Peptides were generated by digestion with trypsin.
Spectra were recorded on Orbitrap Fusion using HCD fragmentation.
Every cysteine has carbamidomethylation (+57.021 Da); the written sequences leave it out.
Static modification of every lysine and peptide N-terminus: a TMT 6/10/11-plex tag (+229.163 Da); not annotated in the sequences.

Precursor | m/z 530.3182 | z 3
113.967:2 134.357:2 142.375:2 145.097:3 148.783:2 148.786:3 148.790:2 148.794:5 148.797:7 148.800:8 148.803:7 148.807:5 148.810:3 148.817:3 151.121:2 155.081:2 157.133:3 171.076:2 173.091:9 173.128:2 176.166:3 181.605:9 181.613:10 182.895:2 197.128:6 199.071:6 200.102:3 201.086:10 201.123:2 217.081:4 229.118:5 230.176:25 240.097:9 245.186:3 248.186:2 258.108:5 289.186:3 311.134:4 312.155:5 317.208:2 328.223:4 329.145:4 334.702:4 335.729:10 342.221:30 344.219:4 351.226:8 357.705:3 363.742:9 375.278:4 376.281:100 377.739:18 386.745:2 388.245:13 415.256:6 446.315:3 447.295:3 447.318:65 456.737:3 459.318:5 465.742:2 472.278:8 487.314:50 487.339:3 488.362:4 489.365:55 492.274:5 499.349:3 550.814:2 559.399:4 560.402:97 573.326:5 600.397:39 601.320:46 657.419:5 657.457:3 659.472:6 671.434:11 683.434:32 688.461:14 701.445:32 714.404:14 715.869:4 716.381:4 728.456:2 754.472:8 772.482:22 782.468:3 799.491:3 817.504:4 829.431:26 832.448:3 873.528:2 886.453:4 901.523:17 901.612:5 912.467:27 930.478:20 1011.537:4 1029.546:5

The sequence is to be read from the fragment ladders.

Precursor: m/z 530.3182; charge: 3+; neutral mass: 1587.933 Da.

y series, reading in from the C-terminus, initial value water plus a proton (19.018):
y1 376.281: +357.263 = K(+229.16)
y2 447.318: +71.037 = A
y3 560.402: +113.084 = L/I
y4 659.472: +99.070 = V
How far from the last y ion to MH+? 929.47 = a gap that this step does not resolve

Reading the b ions from the N-terminus, with a proton (1.007) as the start:
b1 344.219: +343.212 = N with the terminal +229.16
b2 415.256: +71.037 = A
b3 472.278: +57.022 = G
b4 601.320: +129.042 = E
b5 714.404: +113.084 = L/I
b6 829.431: +115.027 = D
b7 930.478: +101.047 = T
b8 1029.546: +99.068 = V
From: last b ion; to: whole peptide (MH+ - H2O); difference: 541.38 = a gap that this step does not resolve

Answer: the peptide is NAGELDTVLAK, with calculated mass 1587.924 Da. Telling L from I takes more than these masses.

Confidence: near certain
Peaks accounted for: 344.219 b1+; 376.281 y1+; 415.256 b2+; 447.318 y2+; 472.278 b3+; 560.402 y3+; 573.326 a4+; 601.320 b4+; 659.472 y4+; 714.404 b5+; 829.431 b6+; 912.467 b7-H2O+; 930.478 b7+; 1011.537 b8-H2O+; 1029.546 b8+